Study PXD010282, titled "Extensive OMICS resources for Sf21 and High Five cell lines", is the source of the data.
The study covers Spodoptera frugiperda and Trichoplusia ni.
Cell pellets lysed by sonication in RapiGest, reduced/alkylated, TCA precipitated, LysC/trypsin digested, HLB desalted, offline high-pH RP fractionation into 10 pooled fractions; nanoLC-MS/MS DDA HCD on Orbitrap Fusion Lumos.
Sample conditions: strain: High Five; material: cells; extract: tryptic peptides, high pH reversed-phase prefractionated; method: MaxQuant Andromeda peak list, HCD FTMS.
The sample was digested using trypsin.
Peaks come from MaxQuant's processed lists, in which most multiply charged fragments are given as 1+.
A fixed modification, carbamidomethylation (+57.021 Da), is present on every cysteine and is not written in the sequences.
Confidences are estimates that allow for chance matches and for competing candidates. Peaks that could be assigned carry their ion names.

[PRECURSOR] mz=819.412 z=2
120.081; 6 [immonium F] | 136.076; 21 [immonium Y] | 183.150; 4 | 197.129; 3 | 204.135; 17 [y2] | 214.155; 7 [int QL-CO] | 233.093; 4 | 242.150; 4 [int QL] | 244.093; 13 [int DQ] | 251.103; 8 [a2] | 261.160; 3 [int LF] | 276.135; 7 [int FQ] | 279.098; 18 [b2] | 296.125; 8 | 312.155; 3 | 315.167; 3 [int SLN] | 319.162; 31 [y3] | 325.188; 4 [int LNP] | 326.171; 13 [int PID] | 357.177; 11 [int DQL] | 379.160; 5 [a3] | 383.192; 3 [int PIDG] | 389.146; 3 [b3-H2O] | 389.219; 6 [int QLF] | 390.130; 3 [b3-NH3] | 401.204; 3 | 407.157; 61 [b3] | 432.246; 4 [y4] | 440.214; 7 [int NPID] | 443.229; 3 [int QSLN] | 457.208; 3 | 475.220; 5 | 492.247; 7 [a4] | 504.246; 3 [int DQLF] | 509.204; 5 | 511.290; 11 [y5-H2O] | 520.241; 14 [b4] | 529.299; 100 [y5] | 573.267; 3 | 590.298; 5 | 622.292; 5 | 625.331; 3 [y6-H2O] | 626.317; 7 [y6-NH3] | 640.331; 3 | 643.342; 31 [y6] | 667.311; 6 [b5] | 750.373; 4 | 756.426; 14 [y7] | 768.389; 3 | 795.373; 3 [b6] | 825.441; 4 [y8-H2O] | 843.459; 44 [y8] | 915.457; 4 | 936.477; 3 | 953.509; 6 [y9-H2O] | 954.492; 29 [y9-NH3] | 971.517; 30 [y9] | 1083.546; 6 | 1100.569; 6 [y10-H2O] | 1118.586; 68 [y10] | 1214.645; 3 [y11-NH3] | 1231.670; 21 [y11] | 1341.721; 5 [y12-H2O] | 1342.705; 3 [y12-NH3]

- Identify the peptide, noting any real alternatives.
  YDQLFQSLNPIDGK (99%)